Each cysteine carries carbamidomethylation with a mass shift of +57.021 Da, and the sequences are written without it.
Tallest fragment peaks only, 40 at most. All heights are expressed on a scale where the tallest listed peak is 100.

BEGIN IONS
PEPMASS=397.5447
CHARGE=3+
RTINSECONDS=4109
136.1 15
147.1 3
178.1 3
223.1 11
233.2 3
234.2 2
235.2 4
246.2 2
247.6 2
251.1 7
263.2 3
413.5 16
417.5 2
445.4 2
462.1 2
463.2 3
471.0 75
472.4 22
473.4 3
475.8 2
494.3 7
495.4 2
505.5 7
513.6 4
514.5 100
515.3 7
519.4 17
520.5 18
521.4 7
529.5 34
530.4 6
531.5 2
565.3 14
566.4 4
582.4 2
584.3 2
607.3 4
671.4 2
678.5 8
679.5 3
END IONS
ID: YSDFIAHPIK, 0.99
PTMs: none; Molecular formula: C57H83N13O15; Calculated mass: 1189.6132 Da; Error: -0.7 ppm; Share of listed intensity explained: 62%; Bonds covered: 7 of 9; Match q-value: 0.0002; Taxon: Bdellovibrio bacteriovorus; Precursor neutral mass: 1189.612 Da
Fragment annotation: 136.1 immonium Y; 147.1 y1; 223.1 a2; 233.2 b2-H2O; 251.1 b2; 413.5 y7^2; 471.0 y8^2; 494.3 y4; 495.4 y4 M+1; 514.5 y9^2; 565.3 y5; 566.4 y5 M+1; 678.5 y6; 679.5 y6 M+1

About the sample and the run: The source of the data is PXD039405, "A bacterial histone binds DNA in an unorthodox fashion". Proteins were proteolysed with trypsin. Which fragmentation method? CID. Expect fragment mass errors of up to 0.5 m/z.